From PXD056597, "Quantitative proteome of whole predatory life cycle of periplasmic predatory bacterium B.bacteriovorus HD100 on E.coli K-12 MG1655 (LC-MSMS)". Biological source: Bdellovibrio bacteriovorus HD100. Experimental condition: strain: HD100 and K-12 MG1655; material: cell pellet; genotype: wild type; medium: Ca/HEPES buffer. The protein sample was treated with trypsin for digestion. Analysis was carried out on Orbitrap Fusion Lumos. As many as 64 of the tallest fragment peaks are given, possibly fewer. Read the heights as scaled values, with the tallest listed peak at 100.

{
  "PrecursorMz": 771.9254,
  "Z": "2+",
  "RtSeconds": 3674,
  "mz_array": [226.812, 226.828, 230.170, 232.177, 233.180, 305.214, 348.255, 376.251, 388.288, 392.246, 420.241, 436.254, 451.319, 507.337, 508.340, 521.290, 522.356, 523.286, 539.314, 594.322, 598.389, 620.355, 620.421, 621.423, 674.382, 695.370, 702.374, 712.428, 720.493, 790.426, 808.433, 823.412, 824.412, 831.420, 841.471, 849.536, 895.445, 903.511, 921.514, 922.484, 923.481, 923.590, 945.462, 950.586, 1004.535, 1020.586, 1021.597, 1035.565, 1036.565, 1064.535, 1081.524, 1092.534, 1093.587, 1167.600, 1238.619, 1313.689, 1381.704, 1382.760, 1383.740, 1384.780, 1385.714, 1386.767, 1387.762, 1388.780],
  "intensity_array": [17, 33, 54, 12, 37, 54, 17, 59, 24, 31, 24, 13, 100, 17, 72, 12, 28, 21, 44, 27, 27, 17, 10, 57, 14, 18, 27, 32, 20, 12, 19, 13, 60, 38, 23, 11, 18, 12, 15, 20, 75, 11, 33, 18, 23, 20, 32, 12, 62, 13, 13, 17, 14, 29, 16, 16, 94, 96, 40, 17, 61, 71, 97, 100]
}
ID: (+304.21)-AYYENFK(+304.21) (99%)
Modified residues: a TMTpro tag on the N-terminus and a TMTpro tag on K7 | Monoisotopic mass: 1541.8375 Da | Mass error: -0.8 ppm | Matched intensity: 26% | From protein: Outer membrane export factor (tolC, Q6MPG7) | Protein positions: 348-354 | Species: Bdellovibrio bacteriovorus | Observed mass: 1541.836 Da
Fragment annotation: 305.214 -> intact tag; 348.255 -> a1; 376.251 -> b1; 451.319 -> y1; 539.314 -> b2; 598.389 -> y2; 674.382 -> a3; 702.374 -> b3; 712.428 -> y3; 831.420 -> b4; 841.471 -> y4; 945.462 -> b5; 1004.535 -> y5; 1064.535 -> a6; 1092.534 -> b6; 1167.600 -> y6
Likely co-fragmented peptide: (+304.21)-SMATEVIGK(+304.21) (2+), giving 508.340 -> y2; 523.286 -> b2; 594.322 -> b3; 621.423 -> y3; 695.370 -> b4; 720.493 -> y4; 824.412 -> b5; 849.536 -> y5; 923.481 -> b6; 950.586 -> y6; 1036.565 -> b7; 1093.587 -> b8